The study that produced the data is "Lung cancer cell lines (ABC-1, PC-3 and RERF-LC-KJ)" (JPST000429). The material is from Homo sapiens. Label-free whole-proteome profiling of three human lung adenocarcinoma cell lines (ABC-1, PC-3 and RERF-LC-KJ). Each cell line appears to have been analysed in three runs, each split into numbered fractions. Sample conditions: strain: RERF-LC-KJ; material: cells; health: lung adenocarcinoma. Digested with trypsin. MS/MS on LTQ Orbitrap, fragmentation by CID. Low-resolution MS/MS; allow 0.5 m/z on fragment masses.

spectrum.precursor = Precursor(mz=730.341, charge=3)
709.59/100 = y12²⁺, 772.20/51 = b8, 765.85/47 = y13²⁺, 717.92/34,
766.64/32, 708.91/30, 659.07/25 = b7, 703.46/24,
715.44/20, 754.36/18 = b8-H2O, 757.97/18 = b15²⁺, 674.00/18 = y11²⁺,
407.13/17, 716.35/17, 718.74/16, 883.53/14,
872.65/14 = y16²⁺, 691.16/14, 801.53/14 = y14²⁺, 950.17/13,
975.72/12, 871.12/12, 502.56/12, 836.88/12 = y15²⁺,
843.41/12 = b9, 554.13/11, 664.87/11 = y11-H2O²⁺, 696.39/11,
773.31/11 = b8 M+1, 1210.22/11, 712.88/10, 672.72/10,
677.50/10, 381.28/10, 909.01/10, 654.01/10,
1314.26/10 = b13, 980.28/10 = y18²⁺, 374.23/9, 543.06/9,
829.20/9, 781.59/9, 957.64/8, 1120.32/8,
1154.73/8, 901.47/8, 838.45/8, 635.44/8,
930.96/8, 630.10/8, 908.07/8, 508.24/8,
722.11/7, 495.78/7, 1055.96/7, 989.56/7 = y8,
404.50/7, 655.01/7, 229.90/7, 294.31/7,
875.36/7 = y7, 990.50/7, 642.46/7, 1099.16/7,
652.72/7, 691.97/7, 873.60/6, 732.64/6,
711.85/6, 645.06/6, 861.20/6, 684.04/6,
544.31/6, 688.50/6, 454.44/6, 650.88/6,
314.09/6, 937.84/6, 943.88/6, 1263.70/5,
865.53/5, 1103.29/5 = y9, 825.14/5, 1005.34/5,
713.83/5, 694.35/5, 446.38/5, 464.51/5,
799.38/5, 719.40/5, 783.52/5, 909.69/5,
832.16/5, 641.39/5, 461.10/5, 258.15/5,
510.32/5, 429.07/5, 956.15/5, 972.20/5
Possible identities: {"DDSQAAAIAENNNSIM(ox)SFFK": "confident, 99%"}
PTMs: oxidation on M16; Chemical formula: C92H141N25O35S; Calculated mass: 2187.9743 Da; Explained intensity: 34%; Bonds covered: 11 of 19; From protein: Breast carcinoma-amplified sequence 1 (BCAS1, O75363); Residues: 273-292; Protein's organism: Homo sapiens; Stretches of unproven order: S3-Q4, E10-N11, S14-I15, M16-K20